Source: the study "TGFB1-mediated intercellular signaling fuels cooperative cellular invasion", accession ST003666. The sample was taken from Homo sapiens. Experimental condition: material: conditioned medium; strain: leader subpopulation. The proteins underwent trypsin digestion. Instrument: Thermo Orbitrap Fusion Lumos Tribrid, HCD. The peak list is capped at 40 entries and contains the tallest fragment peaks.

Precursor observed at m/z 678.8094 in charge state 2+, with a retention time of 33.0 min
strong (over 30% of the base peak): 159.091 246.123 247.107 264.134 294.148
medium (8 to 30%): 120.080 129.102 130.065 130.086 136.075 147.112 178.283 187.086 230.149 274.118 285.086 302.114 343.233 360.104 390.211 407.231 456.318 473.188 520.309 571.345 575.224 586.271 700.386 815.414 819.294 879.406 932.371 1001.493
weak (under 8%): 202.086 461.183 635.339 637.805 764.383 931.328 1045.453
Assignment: QYWDEDLLM(ox)K (prob. 99%)
Elemental formula: C61H89N13O20S
Calculated mass: 1355.6068 Da
Bond coverage: 7 of 9
Source protein: Secretogranin-2 (SCG2, P13521)
Position in protein: 583-592
Species: Homo sapiens
Measured neutral mass: 1355.604 Da
Order taken from the database: Q1-W3
Labelled peaks:
* 159.091 = imm W
* 264.134 = a2
* 294.148 = y2
* 136.075 = imm Y
* 819.294 = b6-H2O
* 230.149 = y2-CH4SO
* 274.118 = b2-H2O
* 815.414 = y7-CH4SO
* 407.231 = y3
* 360.104 = internal-DED
* 129.102 = y1-H2O
* 932.371 = b7-H2O
* 1001.493 = y8-CH4SO
* 473.188 = internal-DEDL
* 147.112 = y1
* 879.406 = y7
* 343.233 = y3-CH4SO
* 700.386 = y6-CH4SO
* 571.345 = y5-CH4SO
* 130.086 = y1-NH3
* 456.318 = y4-CH4SO
* 575.224 = b4-H2O
* 302.114 = internal-WD
* 520.309 = y4
* 390.211 = y3-NH3
* 461.183 = b3-NH3
* 764.383 = y6
* 635.339 = y5
* 1045.453 = b8-H2O